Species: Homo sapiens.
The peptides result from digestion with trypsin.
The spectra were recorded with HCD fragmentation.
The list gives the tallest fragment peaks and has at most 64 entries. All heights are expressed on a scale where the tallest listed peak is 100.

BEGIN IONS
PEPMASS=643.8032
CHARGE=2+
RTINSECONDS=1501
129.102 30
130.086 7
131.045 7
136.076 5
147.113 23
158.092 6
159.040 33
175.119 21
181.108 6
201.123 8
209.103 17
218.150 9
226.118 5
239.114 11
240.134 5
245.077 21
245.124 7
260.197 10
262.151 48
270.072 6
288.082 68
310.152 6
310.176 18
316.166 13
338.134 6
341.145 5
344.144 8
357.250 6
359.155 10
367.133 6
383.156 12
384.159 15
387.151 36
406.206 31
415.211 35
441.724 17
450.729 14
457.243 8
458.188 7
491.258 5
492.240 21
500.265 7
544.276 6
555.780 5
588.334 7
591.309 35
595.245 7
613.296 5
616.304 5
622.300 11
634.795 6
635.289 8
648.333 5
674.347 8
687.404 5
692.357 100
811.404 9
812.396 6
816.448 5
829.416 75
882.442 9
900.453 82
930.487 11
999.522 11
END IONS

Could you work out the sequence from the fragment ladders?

Precursor m/z 643.8032 at 2+ works out to 1285.592 Da neutral mass.

Reading the y ions from the C-terminus, with water plus a proton (19.018) as the start:
y1 175.119: +156.101 = R
y2 262.151: +87.032 = S
y4 492.240: +230.089 = a gap that could be E + T, or M + V
y5 591.309: +99.069 = V
y6 692.357: +101.048 = T
y7 829.416: +137.059 = H
y8 900.453: +71.037 = A
y9 999.522: +99.069 = V
Beyond the last y ion, up to the whole peptide (MH+): 287.08 = a gap, not read here

b-ion ladder, read starting at the N-terminus, from a single proton (1.007):
b1 159.040: +158.033 = D with the terminal +43.01
b2 288.082: +129.042 = E
b3 387.151: +99.069 = V
b4 458.188: +71.037 = A
b5 595.245: +137.057 = H

Result: [+43.0058]-DEVAHTV<230.089>SR, incomplete where a mass is shown.

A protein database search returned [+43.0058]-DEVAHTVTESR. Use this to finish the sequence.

TE accounts for the 230.089 gap (calc. 230.090).
Calculated mass 1285.590 Da; observed 1285.592 Da.

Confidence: 99%
Labelled peaks: y6 692.357, y8 900.453, y7 829.416, b2 288.082, y2 262.151, b3 387.151, y7++ 415.211, y5 591.309, b1 159.040, y7-H2O++ 406.206, y1 175.119, y4 492.240, y8-H2O++ 441.724, int(AH) 209.103, y8++ 450.729, int(HT) 239.114, y9 999.522, a3 359.155, y7-H2O 811.404, y8-H2O 882.442, precursor-NH3++ 635.289, int(TV) 201.123, y6-H2O 674.347, a1 131.045, b4 458.188, y2-NH3 245.124, y9++ 500.265, b5 595.245, int(AHT) 310.152, y7-NH3 812.396, b2-H2O 270.072, int(AH-CO) 181.108, precursor-H2O++ 634.795, y1-NH3 158.092, y10-H2O++ 555.780, y9-H2O++ 491.258